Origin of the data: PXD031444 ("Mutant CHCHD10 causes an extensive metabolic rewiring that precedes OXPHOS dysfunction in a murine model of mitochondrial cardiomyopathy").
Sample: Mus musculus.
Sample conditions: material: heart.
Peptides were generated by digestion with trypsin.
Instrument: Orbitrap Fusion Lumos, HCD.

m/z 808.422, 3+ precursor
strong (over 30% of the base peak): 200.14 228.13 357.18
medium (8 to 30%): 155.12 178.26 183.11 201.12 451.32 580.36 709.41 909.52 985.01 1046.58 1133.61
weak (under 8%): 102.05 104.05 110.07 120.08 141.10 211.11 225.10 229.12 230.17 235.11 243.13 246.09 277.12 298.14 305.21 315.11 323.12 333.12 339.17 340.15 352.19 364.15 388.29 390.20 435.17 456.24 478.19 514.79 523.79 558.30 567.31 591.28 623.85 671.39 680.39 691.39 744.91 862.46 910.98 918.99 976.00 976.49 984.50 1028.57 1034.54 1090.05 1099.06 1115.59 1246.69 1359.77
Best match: NIEVMNSFELLSHTVEEK(tmtpro) (very high)
Elemental formula: C100[13C]7H172N24[15N]2O35S; Calculated mass: 2422.2375 Da; Matched intensity: 86%; Bond coverage: 13 of 17; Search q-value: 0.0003; Source protein: COP9 signalosome complex subunit 6 (Cops6, O88545); Stretches of unproven order: N1-I2, N6-F8, T14-V15
Explained peaks: 102.05: E immonium, 104.05: M immonium, 110.07: H immonium, 120.08: F immonium, 183.11: internal LS-H2O, 200.14: a2, 201.12: internal LS, 211.11: b2-NH3, 225.10: internal SH, 228.13: b2, 229.12: internal EV, 235.11: internal SF, 243.13: internal IE, 246.09: internal MN, 277.12: internal FE, 305.21: tag ion, 315.11: internal MNS-H2O, 333.12: internal MNS, 339.17: b3-H2O, 340.15: b3-NH3, 357.18: b3, 364.15: internal SFE, 390.20: internal FEL, 451.32: y1, 456.24: b4, 478.19: internal NSFE, 514.79: y6-H2O²⁺, 523.79: y6²⁺, 558.30: y7-H2O²⁺, 567.31: y7²⁺, 580.36: y2, 623.85: y8²⁺, 671.39: y9-H2O²⁺, 680.39: y9²⁺, 691.39: y3-H2O, 709.41: y3, 744.91: y10²⁺, 909.52: y5, 918.99: y13²⁺, 976.00: y14-NH3²⁺, 984.50: y14²⁺, 985.01: y14²⁺ iso1, 1028.57: y6-H2O, 1046.58: y6, 1090.05: y16-NH3²⁺, 1115.59: y7-H2O, 1133.61: y7, 1246.69: y8, 1359.77: y9